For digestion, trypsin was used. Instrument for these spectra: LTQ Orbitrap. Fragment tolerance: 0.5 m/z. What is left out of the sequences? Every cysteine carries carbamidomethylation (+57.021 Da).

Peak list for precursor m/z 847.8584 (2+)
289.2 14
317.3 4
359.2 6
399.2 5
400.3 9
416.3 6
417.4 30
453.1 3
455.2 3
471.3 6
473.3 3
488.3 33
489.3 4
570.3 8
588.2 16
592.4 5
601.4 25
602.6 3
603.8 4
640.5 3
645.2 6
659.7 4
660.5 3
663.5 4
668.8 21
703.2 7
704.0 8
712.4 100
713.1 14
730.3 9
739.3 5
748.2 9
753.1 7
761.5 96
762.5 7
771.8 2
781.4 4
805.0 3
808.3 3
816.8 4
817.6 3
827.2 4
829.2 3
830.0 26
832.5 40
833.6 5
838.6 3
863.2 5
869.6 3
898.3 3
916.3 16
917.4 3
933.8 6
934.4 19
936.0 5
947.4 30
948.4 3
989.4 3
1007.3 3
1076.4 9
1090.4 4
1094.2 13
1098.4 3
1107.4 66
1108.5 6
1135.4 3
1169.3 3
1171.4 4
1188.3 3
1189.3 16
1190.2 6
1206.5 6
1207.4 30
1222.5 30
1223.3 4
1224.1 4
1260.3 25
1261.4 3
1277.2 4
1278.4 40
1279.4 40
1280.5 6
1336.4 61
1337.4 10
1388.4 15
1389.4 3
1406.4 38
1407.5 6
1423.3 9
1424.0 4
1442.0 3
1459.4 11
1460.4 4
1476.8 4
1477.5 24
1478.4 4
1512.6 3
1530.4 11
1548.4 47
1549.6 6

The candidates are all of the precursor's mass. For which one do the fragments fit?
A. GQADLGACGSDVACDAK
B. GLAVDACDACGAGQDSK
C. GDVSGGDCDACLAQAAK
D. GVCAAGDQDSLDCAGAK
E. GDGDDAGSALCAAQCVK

Chosen: C (GDVSGGDCDACLAQAAK).

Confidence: 99%
Explained peaks:
ion	m/z
y(3)+	289.2
y(4)+	417.4
y(5)+	488.3
y(6)+	601.4
y(7)+	761.5
y(8)+	832.5
y(9)+	947.4
y(10)+	1107.4
y(11)+	1222.5
y(12)+	1279.4
y(13)+	1336.4
y(13)++	668.8
y(14)+	1423.3
y(14)++	712.4
b(4)+	359.2
b(5)+	416.3
b(6)+	473.3
b(7)+	588.2
b(8)+	748.2
b(9)+	863.2
b(10)+	934.4
b(11)+	1094.2
b(12)+	1207.4
b(13)+	1278.4
b(14)+	1406.4
b(15)+	1477.5
b(16)+	1548.4
y(5)-NH3+	471.3
y(10)-NH3+	1090.4
b(6)-H2O+	455.2
b(7)-H2O+	570.3
b(8)-H2O+	730.3
b(10)-H2O+	916.3
b(11)-H2O+	1076.4
b(12)-H2O+	1189.3
b(13)-H2O+	1260.3
b(14)-H2O+	1388.4
b(15)-H2O+	1459.4
b(16)-H2O+	1530.4
y(5)+ M+1	489.3
y(6)+ M+1	602.6
y(7)+ M+1	762.5
y(8)+ M+1	833.6
b(10)-H2O+ M+1	917.4
y(9)+ M+1	948.4
y(10)+ M+1	1108.5
b(12)-H2O+ M+1	1190.2
y(11)+ M+1	1223.3
y(12)+ M+1	1280.5
y(13)+ M+1	1337.4
b(14)+ M+1	1407.5
b(15)+ M+1	1478.4
b(16)+ M+1	1549.6